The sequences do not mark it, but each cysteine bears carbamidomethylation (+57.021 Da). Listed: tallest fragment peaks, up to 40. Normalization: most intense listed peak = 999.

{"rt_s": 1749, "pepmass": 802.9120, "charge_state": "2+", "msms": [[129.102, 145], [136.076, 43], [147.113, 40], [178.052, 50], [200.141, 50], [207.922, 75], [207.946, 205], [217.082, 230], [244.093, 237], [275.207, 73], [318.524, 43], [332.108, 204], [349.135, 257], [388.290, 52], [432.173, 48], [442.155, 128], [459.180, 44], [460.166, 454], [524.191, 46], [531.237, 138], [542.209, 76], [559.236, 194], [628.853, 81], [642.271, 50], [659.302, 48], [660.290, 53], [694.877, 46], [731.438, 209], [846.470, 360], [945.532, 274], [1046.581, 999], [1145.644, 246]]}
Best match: TDDQVTVDSANAIKK (99%)
Mods: none | Precursor error: +2.6 ppm | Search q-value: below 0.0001 | Protein match: Isocitrate dehydrogenase [NADP] (RAM_04255, A0A9R0U699) | Protein's organism: Amycolatopsis mediterranei | Order not fixed by the main ion series: T1-D2, S9-A12
Fragment annotation:
y1	147.113
y2	275.207
y3	388.290
y7	731.438
y8	846.470
y9	945.532
y10	1046.581
y11	1145.644
y13++	694.877
b2	217.082
b3	332.108
b4	460.166
b5	559.236
b6	660.290
y1-H2O	129.102
y12-NH3++	628.853
b4-H2O	442.155
b5-NH3	542.209
b6-H2O	642.271
a4	432.173
a5	531.237
int(DQ)	244.093

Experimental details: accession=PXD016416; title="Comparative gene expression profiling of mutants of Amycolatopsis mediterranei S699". Organism of origin: Amycolatopsis mediterranei S699. Sample details: material: cells. Protein cleavage by trypsin. MS/MS acquired on Q Exactive.